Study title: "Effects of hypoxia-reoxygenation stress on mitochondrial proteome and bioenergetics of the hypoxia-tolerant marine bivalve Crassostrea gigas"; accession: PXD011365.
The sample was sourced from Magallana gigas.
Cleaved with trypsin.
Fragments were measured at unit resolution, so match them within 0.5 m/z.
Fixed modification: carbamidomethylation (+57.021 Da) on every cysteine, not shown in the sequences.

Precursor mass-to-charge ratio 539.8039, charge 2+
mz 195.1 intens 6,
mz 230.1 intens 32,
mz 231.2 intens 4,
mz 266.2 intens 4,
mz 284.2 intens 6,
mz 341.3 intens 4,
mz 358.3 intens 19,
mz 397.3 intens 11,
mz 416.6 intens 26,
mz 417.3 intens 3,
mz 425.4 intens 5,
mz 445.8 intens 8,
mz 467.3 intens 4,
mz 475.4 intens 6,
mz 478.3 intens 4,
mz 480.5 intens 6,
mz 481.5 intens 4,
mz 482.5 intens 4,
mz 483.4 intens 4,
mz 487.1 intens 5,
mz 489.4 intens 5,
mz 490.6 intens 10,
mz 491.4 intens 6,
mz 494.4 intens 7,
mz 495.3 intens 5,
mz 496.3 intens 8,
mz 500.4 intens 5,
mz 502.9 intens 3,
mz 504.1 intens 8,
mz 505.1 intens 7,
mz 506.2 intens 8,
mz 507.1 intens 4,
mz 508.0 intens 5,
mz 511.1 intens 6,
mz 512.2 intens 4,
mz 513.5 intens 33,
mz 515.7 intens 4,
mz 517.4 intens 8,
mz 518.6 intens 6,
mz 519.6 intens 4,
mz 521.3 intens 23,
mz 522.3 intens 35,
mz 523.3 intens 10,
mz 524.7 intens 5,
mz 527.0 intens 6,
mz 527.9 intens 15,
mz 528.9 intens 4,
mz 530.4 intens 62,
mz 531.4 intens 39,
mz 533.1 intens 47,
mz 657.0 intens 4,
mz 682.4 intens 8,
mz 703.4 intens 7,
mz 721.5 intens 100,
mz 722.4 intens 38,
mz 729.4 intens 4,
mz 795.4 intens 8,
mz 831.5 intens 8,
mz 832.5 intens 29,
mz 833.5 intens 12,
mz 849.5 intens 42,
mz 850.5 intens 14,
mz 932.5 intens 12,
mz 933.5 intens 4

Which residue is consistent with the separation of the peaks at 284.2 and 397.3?
A difference of 113.1 is observed; it matches leucine or isoleucine (L/I), residue mass 113.1.

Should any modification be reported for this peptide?
Modifications to report: none.

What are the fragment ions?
[(284.2, "y2 +HK"), (397.3, "y3 +I"), (496.3, "y4 +V"), (721.5, "y6 +PQ"), (849.5, "y7 +Q"), (230.1, "b2 +TQ"), (358.3, "b3 +Q"), (682.4, "b6 +PQV"), (795.4, "b7 +I"), (932.5, "b8 +H"), (266.2, "y2-H2O"), (703.4, "y6-H2O"), (831.5, "y7-H2O"), (832.5, "y7-NH3"), (341.3, "b3-NH3"), (530.4, "precursor-H2O²⁺"), (722.4, "y6 iso1"), (833.5, "y7-NH3 iso1"), (850.5, "y7 iso1"), (933.5, "b8 iso1")]

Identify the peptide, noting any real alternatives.
TQQPQVIHK
Probability correct: 99%